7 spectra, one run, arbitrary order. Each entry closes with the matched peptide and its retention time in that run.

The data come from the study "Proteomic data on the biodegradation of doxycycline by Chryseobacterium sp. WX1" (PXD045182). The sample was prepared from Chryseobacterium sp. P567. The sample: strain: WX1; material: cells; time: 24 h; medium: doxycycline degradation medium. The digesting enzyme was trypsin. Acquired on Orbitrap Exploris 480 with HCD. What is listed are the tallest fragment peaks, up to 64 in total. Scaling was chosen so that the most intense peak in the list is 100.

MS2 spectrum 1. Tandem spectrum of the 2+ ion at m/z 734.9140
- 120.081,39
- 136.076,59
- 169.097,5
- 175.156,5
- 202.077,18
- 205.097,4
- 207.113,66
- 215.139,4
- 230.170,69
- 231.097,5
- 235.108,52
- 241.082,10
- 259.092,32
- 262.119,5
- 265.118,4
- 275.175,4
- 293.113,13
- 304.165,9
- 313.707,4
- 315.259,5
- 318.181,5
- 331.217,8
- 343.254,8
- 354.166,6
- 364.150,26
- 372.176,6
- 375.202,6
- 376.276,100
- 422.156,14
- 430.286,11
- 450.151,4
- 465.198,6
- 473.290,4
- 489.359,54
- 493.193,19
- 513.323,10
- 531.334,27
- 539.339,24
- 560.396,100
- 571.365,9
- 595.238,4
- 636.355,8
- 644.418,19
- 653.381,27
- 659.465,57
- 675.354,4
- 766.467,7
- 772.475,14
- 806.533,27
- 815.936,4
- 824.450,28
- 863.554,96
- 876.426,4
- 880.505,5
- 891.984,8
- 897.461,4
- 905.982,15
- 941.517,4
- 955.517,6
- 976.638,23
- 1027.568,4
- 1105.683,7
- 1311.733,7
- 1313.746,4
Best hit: AYEEIGFVALK(+229.16)
Chance of being right: 0.99
Interpreted peaks: 120.081 (immonium F) | 136.076 (immonium Y) | 205.097 (int GF) | 207.113 (a2) | 230.170 (tag ion) | 231.097 (int EE-CO) | 235.108 (b2) | 241.082 (int EE-H2O) | 259.092 (int EE) | 265.118 (int YE-CO) | 293.113 (int YE) | 304.165 (int GFV) | 318.181 (int IGF) | 354.166 (int EEI-H2O) | 364.150 (b3) | 372.176 (int EEI) | 375.202 (int GFVA) | 376.276 (y1) | 422.156 (int YEE) | 465.198 (a4) | 489.359 (y2) | 493.193 (b4) | 560.396 (y3) | 659.465 (y4) | 806.533 (y5) | 863.554 (y6) | 976.638 (y7) | 1105.683 (y8)
RT: 36.5 min

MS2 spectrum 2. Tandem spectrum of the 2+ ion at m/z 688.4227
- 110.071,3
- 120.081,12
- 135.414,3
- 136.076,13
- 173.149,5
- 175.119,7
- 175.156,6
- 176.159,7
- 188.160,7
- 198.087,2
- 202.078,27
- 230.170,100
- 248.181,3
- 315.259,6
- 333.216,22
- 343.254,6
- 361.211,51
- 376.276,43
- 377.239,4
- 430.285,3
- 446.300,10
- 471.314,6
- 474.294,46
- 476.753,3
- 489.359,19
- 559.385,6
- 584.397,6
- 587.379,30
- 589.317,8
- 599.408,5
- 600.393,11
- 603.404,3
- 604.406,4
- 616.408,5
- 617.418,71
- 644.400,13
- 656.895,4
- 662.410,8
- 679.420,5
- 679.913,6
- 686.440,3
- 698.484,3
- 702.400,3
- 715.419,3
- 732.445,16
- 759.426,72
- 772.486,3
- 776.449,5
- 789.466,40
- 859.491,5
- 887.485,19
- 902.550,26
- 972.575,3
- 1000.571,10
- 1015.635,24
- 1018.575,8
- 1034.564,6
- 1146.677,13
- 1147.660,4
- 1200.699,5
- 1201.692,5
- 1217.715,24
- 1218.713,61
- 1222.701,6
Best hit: (+229.16)-MLLGN(+0.98)QLK(+229.16)
Chance of being right: 0.99
Interpreted peaks: 230.170 (tag ion) | 333.216 (a1) | 361.211 (b1) | 376.276 (y1) | 446.300 (a2) | 474.294 (b2) | 489.359 (y2) | 559.385 (a3) | 587.379 (b3) | 599.408 (y3-H2O) | 600.393 (y3-NH3) | 616.408 (a4) | 617.418 (y3) | 644.400 (b4) | 679.420 (parent-H2O++) | 679.913 (parent-NH3++) | 715.419 (y4-NH3) | 732.445 (y4) | 759.426 (b5) | 789.466 (y5) | 859.491 (a6) | 887.485 (b6) | 902.550 (y6) | 972.575 (a7) | 1000.571 (b7) | 1015.635 (y7)
RT: 34.9 min

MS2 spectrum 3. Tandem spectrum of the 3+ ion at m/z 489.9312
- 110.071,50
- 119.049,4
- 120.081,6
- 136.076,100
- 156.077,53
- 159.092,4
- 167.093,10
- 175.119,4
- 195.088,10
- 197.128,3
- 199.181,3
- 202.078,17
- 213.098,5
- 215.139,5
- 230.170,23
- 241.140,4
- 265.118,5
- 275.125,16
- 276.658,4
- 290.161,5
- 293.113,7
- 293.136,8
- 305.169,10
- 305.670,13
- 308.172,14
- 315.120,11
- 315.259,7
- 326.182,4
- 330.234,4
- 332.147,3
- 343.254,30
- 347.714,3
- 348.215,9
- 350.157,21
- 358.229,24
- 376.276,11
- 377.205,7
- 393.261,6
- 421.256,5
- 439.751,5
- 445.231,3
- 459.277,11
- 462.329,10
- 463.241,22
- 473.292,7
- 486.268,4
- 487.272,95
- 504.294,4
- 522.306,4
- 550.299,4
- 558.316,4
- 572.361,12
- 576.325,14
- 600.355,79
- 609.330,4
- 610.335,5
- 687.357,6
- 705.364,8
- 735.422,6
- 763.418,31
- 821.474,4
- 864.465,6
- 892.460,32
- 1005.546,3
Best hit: (+229.16)-QELYEIIGHH
Chance of being right: 0.99
Interpreted peaks: 110.071 (immonium H) | 136.076 (immonium Y) | 156.077 (y1) | 167.093 (int GH-CO) | 195.088 (int GH) | 230.170 (tag ion) | 265.118 (int YE-CO) | 275.125 (y2-H2O) | 293.113 (int YE) | 293.136 (y2) | 308.172 (int IGH) | 330.234 (a1) | 332.147 (y3-H2O) | 350.157 (y3) | 358.229 (b1) | 421.256 (int IIGH) | 445.231 (y4-H2O) | 459.277 (a2) | 463.241 (y4) | 487.272 (b2) | 572.361 (a3) | 576.325 (y5) | 600.355 (b3) | 687.357 (y6-H2O) | 705.364 (y6) | 735.422 (a4) | 763.418 (b4) | 864.465 (a5) | 892.460 (b5) | 1005.546 (b6)
RT: 32.9 min

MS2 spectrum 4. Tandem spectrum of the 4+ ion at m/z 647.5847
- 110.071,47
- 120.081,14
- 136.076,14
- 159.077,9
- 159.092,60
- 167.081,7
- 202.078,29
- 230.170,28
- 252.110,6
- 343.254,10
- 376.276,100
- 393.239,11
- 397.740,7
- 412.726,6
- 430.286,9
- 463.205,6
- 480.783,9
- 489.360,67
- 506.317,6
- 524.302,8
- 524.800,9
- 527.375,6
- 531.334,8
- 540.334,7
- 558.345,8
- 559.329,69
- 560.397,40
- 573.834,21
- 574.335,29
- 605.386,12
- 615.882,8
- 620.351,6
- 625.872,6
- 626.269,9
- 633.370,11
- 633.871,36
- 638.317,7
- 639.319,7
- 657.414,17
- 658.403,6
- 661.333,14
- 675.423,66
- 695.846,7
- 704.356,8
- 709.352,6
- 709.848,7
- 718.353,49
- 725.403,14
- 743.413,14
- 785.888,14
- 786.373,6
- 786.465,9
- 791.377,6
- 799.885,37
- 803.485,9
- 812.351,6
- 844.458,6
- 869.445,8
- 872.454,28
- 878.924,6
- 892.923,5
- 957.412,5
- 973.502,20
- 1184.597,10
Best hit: (+229.16)-LSEPSETPNHNYWQN(+0.98)AIK(+229.16)
Chance of being right: 0.99
Interpreted peaks: 110.071 (immonium H) | 136.076 (immonium Y) | 159.092 (immonium W) | 230.170 (tag ion) | 252.110 (int NH) | 343.254 (b1) | 376.276 (y1) | 430.286 (b2) | 463.205 (int PNHN) | 489.360 (y2) | 531.334 (a3) | 559.329 (b3) | 560.397 (y3) | 626.269 (int PNHNY) | 657.414 (y4-H2O) | 658.403 (y4-NH3) | 661.333 (b10++) | 675.423 (y4) | 709.352 (b11-H2O++) | 709.848 (b11-H2O++ M+1) | 718.353 (b11++) | 725.403 (b5-H2O) | 743.413 (b5) | 791.377 (b12-NH3++) | 799.885 (b12++) | 803.485 (y5) | 812.351 (int PNHNYW) | 844.458 (a6) | 872.454 (b6) | 892.923 (b13++) | 973.502 (b7) | 1184.597 (b9)
RT: 30.7 min

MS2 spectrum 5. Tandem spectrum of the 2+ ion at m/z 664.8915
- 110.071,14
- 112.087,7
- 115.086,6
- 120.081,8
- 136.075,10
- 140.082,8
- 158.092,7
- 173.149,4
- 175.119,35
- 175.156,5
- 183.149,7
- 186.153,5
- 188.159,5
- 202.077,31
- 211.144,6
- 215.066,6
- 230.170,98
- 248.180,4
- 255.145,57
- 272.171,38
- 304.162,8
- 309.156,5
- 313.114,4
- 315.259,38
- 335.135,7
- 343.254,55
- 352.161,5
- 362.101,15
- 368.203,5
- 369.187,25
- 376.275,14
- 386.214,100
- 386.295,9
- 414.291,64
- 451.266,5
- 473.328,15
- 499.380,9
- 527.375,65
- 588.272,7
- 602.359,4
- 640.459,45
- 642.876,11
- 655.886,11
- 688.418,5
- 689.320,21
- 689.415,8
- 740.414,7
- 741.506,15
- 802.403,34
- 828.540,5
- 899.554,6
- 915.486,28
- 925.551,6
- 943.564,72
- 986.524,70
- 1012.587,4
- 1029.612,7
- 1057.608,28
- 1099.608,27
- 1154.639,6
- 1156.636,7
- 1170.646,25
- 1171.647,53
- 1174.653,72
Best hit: (+229.16)-LAIITSDNPR
Chance of being right: 0.99
Interpreted peaks: 112.087 (immonium R-NH3) | 158.092 (y1-NH3) | 175.119 (y1) | 230.170 (tag ion) | 255.145 (y2-NH3) | 272.171 (y2) | 315.259 (a1) | 343.254 (b1) | 368.203 (y3-H2O) | 369.187 (y3-NH3) | 386.214 (y3) | 386.295 (a2) | 414.291 (b2) | 499.380 (a3) | 527.375 (b3) | 588.272 (y5) | 640.459 (b4) | 655.886 (parent-H2O++) | 689.320 (y6) | 741.506 (b5) | 802.403 (y7) | 828.540 (b6) | 915.486 (y8) | 925.551 (b7-H2O) | 943.564 (b7) | 986.524 (y9) | 1029.612 (a8) | 1057.608 (b8)
RT: 30.3 min

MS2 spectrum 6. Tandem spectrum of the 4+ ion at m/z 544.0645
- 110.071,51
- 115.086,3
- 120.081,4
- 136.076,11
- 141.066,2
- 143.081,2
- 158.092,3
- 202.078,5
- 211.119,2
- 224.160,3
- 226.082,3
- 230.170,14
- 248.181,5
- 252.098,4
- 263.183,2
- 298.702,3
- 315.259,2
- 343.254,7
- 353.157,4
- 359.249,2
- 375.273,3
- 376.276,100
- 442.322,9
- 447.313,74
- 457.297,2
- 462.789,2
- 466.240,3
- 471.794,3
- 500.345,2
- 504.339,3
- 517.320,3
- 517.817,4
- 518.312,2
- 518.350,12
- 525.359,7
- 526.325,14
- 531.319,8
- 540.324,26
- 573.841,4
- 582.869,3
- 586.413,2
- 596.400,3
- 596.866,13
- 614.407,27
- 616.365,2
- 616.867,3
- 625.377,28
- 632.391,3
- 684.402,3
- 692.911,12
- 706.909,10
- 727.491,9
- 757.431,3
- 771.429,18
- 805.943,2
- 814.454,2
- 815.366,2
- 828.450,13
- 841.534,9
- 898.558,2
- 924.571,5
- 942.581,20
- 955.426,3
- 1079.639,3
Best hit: (+229.16)-LVTALNTHIGYENAAK(+229.16)
Chance of being right: 0.99
Interpreted peaks: 110.071 (immonium H) | 115.086 (int AA-CO) | 136.076 (immonium Y) | 143.081 (int AA) | 224.160 (y2++) | 230.170 (tag ion) | 315.259 (a1) | 343.254 (b1) | 353.157 (int NTH) | 359.249 (y1-NH3) | 376.276 (y1) | 442.322 (b2) | 447.313 (y2) | 466.240 (int LNTH) | 518.350 (y3) | 525.359 (b3-H2O) | 531.319 (b8-H2O++) | 540.324 (b8++) | 586.413 (a4) | 596.400 (b4-H2O) | 596.866 (b9++) | 614.407 (b4) | 616.365 (b10-H2O++) | 616.867 (b10-NH3++) | 625.377 (b10++) | 632.391 (y4) | 706.909 (b11++) | 727.491 (b5) | 771.429 (b12++) | 828.450 (b13++) | 841.534 (b6) | 924.571 (b7-H2O) | 942.581 (b7) | 1079.639 (b8)
RT: 32.9 min

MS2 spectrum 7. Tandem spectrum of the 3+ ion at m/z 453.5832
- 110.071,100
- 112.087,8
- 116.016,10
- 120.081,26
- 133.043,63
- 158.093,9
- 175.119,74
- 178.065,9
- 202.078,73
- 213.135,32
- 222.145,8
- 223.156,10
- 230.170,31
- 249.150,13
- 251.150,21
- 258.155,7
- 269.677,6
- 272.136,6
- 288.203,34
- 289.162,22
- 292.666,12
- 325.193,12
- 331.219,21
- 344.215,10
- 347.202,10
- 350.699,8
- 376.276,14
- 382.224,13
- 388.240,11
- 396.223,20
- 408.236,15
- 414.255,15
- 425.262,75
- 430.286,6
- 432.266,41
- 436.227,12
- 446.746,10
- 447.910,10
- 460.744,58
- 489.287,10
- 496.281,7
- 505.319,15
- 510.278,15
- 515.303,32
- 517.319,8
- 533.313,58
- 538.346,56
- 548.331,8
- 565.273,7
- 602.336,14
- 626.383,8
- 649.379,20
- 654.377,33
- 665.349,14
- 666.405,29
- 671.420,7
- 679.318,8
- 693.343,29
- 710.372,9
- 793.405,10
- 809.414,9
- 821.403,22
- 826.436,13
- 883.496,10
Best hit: (+229.16)-TTTC(+57.02)QLHLR
Chance of being right: 0.99
Interpreted peaks: 110.071 (immonium H) | 112.087 (immonium R-NH3) | 133.043 (immonium C(cam)) | 158.093 (y1-NH3) | 175.119 (y1) | 213.135 (y3++) | 223.156 (int LH-CO) | 230.170 (tag ion) | 251.150 (int LH) | 269.677 (y4++) | 288.203 (y2) | 325.193 (y5-NH3++) | 331.219 (b1) | 408.236 (y3-NH3) | 414.255 (b2-H2O) | 425.262 (y3) | 432.266 (b2) | 447.910 (parent-NH3+++) | 505.319 (a3) | 515.303 (b3-H2O) | 533.313 (b3) | 538.346 (y4) | 649.379 (y5-NH3) | 665.349 (a4) | 666.405 (y5) | 693.343 (b4) | 793.405 (a5) | 809.414 (y6-NH3) | 821.403 (b5) | 826.436 (y6)
RT: 17.6 min